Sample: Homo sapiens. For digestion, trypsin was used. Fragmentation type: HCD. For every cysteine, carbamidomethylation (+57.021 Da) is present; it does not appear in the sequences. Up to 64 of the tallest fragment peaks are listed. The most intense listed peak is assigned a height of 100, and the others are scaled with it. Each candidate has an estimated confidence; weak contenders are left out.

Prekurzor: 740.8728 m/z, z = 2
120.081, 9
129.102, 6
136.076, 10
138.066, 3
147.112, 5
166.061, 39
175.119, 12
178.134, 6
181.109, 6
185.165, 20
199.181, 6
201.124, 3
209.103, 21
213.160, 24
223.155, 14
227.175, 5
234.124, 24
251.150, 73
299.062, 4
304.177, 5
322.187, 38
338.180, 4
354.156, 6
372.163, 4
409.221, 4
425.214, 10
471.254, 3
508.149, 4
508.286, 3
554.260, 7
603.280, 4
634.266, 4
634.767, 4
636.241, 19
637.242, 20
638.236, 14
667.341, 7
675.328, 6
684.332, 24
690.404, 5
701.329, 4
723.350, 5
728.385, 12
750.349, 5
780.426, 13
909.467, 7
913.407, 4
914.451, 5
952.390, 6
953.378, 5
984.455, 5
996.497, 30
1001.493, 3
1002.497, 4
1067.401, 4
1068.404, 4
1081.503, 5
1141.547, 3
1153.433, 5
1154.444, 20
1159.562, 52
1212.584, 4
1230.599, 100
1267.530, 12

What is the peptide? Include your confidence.
IHAYSQ[Deamidated]LLESYR [very high]

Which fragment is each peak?
175.119 y1 | 338.180 y2 | 425.214 y3 | 554.260 y4 | 667.341 y5 | 780.426 y6 | 909.467 y7 | 996.497 y8 | 1159.562 y9 | 1230.599 y10 | 684.332 y11^2 | 251.150 b2 | 322.187 b3 | 701.329 b6 | 1141.547 y9-H2O | 1212.584 y10-H2O | 675.328 y11-H2O^2 | 304.177 b3-H2O | 223.155 a2 | 181.109 int. HA-CO | 199.181 int. LL-CO | 209.103 int. HA | 227.175 int. LL | 136.076 Imm-Y

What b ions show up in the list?
b2, b3 and b6.

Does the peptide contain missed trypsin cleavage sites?
It has none.